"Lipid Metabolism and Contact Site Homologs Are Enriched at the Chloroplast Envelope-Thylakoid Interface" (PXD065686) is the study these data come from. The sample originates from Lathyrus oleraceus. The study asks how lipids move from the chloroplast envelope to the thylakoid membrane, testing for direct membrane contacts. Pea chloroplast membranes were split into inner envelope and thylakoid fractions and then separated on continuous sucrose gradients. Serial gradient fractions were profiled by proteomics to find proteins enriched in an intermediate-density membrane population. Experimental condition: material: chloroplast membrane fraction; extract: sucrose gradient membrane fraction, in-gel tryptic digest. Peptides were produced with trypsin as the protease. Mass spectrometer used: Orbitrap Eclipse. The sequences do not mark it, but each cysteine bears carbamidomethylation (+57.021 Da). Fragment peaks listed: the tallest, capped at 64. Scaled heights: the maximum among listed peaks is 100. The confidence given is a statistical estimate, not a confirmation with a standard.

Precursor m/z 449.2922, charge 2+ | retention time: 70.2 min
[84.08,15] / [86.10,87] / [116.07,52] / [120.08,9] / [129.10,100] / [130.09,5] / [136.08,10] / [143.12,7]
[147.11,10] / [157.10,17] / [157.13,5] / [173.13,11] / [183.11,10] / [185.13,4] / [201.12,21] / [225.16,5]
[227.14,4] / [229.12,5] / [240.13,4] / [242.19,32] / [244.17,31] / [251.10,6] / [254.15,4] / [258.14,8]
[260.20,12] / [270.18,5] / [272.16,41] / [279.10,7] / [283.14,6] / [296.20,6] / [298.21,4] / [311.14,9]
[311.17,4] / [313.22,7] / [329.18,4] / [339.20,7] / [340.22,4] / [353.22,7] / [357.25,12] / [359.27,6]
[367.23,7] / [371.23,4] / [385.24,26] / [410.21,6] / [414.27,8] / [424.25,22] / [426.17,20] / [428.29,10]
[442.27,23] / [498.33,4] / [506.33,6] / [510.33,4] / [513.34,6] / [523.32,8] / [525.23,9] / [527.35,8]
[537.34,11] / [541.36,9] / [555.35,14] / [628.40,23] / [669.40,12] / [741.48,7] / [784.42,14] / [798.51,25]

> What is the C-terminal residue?
Proline (P).

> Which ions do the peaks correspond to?
* 84.08 = imm(K-NH3)
* 86.10 = imm(L/I)
* 116.07 = y1+
* 129.10 = a2+
* 157.10 = b2+
* 157.13 = int. LA-CO
* 173.13 = int. LS-CO
* 183.11 = int. LS-H2O
* 185.13 = int. LA
* 201.12 = int. LS
* 227.14 = y2-NH3+
* 240.13 = int. GLS-H2O
* 242.19 = a3+
* 244.17 = y2+
* 254.15 = int. SLA-H2O
* 258.14 = int. GLS
* 270.18 = b3+
* 272.16 = int. SLA
* 298.21 = int. LAL
* 313.22 = int. ALK
* 339.20 = b4-H2O+
* 340.22 = y3-NH3+
* 357.25 = y3+
* 371.23 = int. GLSL
* 385.24 = int. LSLA
* 428.29 = y4+
* 523.32 = b6-H2O+
* 628.40 = y6+
* 741.48 = y7+
* 798.51 = y8+

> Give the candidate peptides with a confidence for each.
VGLSLALKP
Estimated probability: 99%
Other possibilities: none found

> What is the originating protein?
Mitochondrial porin (KIW84_011940, A0A9D5BGC6, Pisum sativum), residues 268 to 276.

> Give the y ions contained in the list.
y1, y2, y3, y4, y6, y7 and y8.